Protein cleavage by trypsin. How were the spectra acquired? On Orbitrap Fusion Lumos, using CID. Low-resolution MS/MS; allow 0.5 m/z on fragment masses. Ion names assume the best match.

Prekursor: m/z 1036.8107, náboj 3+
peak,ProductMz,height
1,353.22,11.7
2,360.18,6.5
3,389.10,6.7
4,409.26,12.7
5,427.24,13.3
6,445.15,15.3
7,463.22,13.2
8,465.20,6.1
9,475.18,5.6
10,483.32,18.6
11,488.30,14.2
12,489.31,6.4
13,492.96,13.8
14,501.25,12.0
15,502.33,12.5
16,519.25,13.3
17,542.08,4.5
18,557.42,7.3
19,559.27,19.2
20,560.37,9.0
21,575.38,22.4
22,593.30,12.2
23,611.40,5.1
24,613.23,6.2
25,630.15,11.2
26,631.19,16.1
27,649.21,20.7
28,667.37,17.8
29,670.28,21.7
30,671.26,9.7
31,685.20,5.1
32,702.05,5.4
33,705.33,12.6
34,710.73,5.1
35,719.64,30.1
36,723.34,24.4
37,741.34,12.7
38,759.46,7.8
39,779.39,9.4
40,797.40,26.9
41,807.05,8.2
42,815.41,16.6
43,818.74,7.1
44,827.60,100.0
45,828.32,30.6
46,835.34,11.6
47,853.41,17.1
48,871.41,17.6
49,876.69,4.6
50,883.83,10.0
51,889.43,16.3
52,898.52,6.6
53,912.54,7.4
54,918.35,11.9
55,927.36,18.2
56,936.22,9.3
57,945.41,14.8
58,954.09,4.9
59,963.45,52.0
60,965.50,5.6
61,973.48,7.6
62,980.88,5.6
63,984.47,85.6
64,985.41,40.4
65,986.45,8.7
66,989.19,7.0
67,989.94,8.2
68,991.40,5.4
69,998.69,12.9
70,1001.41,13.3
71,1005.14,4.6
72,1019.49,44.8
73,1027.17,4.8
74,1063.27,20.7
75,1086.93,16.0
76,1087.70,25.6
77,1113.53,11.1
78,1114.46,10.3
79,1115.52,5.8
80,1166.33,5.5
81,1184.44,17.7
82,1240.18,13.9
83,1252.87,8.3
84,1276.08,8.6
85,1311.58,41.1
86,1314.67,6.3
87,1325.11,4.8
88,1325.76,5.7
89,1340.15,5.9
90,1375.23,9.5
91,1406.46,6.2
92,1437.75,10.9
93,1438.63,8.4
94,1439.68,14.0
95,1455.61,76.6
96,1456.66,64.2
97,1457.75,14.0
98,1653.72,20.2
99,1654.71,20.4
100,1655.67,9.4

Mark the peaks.
360.18 y3 +QGR, 488.30 y5 +GA, 559.27 y6 +A, 759.46 y8 +EA, 984.47 y10 +PQ, 492.96 y10++, 1113.53 y11 +E, 557.42 y11++, 1184.44 y12 +A, 1653.72 y16, 827.60 y16++, 1086.93 y18++ +SK[+304.2071], 1252.87 y21++ +DSE, 1325.11 y23++ +GS, 936.22 b9, 1455.61 b11 +SK[+304.2071], 898.52 b14++ +PDQ, 998.69 b16++ +EA, 1063.27 b17++ +E, 1240.18 b20++ +PQE, 1311.58 b22++ +AA, 1375.23 b24++ +GA, 613.23 y7-NH3, 741.34 y8-H2O, 918.35 b9-H2O, 889.43 b14-H2O++, 954.09 b15-H2O++, 489.31 y5 13C, 560.37 y6 13C, 985.41 y10 13C, 1456.66 b11 13C, 1654.71 y16 13C

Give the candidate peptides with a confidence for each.
[+42.0106]-TTESGSDSESK[+304.2071]PDQEAEPQEAAGAQGR
Conf.: very strong, 99%

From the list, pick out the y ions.
y3, y5, y6, y8, y10, y11, y12, y16, y18, y21 and y23.

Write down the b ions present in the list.
b9, b11, b14, b16, b17, b20, b22 and b24.